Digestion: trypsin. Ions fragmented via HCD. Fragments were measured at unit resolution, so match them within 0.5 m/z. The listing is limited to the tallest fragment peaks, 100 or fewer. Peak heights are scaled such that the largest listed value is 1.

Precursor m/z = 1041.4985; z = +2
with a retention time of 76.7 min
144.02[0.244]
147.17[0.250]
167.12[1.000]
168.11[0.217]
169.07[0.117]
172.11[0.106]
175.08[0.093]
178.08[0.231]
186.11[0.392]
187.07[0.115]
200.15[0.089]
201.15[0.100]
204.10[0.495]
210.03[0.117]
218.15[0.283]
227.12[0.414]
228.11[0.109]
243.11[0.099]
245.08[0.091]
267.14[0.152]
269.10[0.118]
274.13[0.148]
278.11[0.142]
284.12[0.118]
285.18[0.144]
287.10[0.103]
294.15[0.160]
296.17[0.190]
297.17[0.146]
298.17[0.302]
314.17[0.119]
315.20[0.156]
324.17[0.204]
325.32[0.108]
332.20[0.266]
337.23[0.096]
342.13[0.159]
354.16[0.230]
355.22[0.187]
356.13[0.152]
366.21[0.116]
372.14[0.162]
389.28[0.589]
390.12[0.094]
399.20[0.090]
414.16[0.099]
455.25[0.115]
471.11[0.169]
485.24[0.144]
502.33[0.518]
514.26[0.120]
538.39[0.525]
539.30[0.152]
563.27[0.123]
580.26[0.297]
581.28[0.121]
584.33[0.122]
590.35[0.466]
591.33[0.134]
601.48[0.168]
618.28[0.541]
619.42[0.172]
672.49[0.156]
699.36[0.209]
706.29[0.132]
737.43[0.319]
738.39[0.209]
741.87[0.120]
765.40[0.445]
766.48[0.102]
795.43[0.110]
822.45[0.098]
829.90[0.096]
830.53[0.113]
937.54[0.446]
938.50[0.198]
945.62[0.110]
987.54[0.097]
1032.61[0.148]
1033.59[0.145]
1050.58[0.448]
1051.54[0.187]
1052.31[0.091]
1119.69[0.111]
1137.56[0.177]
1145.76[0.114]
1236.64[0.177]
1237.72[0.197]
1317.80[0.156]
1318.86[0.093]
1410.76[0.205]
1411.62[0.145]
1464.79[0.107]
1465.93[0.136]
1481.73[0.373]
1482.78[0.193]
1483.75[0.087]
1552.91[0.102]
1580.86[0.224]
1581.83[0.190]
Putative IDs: {"FFEH[Carbamidomethyl]FGDLSSADAVLGNAK": 0.75, "[Carbamidomethyl]-FFEHFGDLSSADAVLGNAK": 0.10}
Measured neutral mass: 2080.982 Da
Annotated peaks (top candidate):
* 147.17 = y1
* 201.15 = y2-NH3
* 218.15 = y2
* 267.14 = a2
* 315.20 = y3-NH3
* 332.20 = y3
* 389.28 = y4
* 390.12 = y4 isotope
* 502.33 = y5
* 590.35 = a4
* 601.48 = y6
* 618.28 = b4
* 619.42 = b4 isotope
* 672.49 = y7
* 737.43 = a5
* 765.40 = b5
* 766.48 = b5 isotope
* 822.45 = b6
* 937.54 = b7
* 938.50 = b7 isotope
* 945.62 = y10
* 1050.58 = b8
* 1051.54 = b8 isotope
* 1137.56 = b9
* 1145.76 = y12
* 1317.80 = y14
* 1318.86 = y14 isotope
* 1410.76 = b12
* 1411.62 = b12 isotope
* 1464.79 = y15
* 1481.73 = b13
* 1482.78 = b13 isotope
* 1580.86 = b14
* 1581.83 = b14 isotope